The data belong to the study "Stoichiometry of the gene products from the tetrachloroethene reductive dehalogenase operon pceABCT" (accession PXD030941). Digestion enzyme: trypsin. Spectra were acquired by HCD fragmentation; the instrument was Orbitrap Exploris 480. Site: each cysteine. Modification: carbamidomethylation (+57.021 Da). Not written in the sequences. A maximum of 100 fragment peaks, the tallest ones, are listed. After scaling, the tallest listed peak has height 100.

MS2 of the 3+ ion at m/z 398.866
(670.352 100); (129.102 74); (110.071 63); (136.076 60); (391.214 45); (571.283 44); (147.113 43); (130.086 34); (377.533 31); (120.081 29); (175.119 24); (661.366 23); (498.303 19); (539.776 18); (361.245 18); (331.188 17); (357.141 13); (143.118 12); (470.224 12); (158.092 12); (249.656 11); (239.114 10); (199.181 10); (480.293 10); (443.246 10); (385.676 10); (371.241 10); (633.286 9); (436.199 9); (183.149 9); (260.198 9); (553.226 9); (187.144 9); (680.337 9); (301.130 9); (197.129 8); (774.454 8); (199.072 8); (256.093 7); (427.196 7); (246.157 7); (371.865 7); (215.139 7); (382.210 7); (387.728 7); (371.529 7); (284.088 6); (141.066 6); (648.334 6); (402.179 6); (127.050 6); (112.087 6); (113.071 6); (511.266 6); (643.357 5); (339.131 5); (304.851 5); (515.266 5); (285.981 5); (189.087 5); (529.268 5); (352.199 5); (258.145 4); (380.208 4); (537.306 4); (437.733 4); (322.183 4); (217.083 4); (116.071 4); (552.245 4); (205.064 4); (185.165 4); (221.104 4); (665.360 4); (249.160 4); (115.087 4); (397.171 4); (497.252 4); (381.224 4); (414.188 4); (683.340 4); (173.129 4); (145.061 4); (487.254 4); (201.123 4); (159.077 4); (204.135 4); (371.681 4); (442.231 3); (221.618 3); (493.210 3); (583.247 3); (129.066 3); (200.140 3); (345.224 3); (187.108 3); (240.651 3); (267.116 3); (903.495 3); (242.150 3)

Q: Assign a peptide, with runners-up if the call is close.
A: M[+15.9949]GSEIYHTLK (prob. 99%)

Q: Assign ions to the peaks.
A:
129.102 y1-H2O
110.071 immonium H
136.076 immonium Y
147.113 y1
130.086 y1-NH3
377.533 precursor-CH4SO^3
661.366 y5
498.303 y4
361.245 y3
331.188 y5^2
357.141 b4-CH4SO
470.224 b5-CH4SO
249.656 y4^2
480.293 y4-H2O
443.246 y7-H2O^2
633.286 b6-CH4SO
260.198 y2
774.454 y6
387.728 y6^2
141.066 b2-CH4SO
402.179 internal-YHT
643.357 y5-H2O
352.199 internal-HTL
322.183 y5-H2O^2
205.064 b2
487.254 y8-NH3^2
240.651 y4-H2O^2
903.495 y7

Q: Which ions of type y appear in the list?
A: y1, y2, y3, y4, y5, y6 and y7.

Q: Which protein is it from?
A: Enolase (eno, A0A857DMN4), residues 181 to 190.

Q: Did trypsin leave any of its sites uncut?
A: Zero missed sites.

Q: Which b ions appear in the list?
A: b2.